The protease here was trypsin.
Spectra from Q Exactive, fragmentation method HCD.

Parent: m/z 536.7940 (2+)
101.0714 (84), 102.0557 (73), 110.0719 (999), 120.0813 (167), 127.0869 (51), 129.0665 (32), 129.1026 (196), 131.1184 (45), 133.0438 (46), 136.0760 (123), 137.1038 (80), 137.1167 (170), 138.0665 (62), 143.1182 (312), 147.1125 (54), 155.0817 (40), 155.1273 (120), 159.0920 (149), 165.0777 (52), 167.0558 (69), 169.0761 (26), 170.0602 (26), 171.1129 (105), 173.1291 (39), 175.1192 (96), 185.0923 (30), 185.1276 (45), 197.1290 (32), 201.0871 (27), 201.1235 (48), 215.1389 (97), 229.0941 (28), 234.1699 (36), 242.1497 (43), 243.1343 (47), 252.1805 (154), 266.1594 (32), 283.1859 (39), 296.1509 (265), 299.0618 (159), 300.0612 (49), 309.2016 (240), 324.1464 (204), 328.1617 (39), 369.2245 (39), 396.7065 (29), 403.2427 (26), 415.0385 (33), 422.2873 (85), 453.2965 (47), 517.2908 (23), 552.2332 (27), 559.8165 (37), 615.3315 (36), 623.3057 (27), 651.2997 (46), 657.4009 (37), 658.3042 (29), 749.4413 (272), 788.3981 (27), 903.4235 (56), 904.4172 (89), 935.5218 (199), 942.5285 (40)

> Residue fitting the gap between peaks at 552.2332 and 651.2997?
The peaks are 99.0665 apart, matching valine (V) with residue mass 99.0684.

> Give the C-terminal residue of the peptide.
Lysine (K)

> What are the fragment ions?
155.1273: y1
252.1805: y2
309.2016: y3
422.2873: y4
749.4413: y8
935.5218: y9
324.1464: b2
552.2332: b5
651.2997: b6
137.1167: y1-H2O
234.1699: y2-H2O
296.1509: a2
623.3057: a6
127.0869: internal GP-CO
143.1182: internal LG-CO
155.0817: internal GP
171.1129: internal LG
229.0941: internal GGN
328.1617: internal GGNV
110.0719: imm. H
159.0920: imm. W

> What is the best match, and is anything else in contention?
- HWGGNVLGPK[+8.0142] - 99%

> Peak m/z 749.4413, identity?
The ion observed at m/z 749.4413 is y8. It represents the last 8 residues (GGNVLGPK), charge 1+.

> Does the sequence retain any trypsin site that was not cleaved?
No, none.

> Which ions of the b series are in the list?
b2, b5 and b6.